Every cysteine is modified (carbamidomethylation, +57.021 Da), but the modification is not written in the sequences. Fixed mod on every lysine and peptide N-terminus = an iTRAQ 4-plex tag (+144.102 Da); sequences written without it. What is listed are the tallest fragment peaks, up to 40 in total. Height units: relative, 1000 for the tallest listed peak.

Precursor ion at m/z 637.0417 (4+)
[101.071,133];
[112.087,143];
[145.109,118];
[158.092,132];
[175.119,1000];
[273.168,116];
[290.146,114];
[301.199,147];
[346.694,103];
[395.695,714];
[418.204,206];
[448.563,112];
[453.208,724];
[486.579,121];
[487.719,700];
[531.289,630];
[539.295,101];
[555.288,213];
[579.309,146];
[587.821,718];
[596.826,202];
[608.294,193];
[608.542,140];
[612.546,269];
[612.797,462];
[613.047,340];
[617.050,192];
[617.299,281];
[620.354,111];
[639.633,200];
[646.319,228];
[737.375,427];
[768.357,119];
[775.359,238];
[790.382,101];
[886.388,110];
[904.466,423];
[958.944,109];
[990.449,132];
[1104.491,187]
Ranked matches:
1. TDRGTDDS(+79.97)PKNSQEDLQDR - 99%
Elemental formula: C92[13C]6H162N31[15N]2O44P
Monoisotopic mass: 2544.1333 Da
Backbone bonds with an ion: 11 of 18
Stretches of unproven order: T1-D6, P9-K10, S12-Q13
Peak identities:
175.119	y1
453.208	b7(2+)
395.695	b6(2+)
487.719	b8-H3PO4(2+)
531.289	y4
612.797	prec-H3PO4(4+) iso1
737.375	y11(2+)
613.047	prec-H3PO4(4+) iso2
612.546	prec-H3PO4(4+)
775.359	y6
646.319	y5
418.204	y3
1104.491	y9
112.087	immonium R-NH3
101.071	immonium Q
990.449	y8
158.092	y1-NH3
145.109	whole tag
290.146	y2
886.388	y7-NH3
958.944	b15-H3PO4(2+)
790.382	b6

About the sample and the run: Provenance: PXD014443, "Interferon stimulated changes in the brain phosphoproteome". Organism of origin: Mus musculus. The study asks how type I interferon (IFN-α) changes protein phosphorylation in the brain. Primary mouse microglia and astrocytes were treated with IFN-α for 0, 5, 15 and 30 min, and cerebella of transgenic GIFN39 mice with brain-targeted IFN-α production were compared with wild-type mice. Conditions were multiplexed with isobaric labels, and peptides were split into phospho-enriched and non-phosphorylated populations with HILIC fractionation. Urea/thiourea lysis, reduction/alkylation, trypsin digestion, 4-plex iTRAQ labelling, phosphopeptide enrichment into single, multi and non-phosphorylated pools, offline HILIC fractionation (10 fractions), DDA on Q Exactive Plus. Sample details: material: primary astrocytes; extract: singly phosphorylated peptides; fraction: 2. Protein cleavage by trypsin.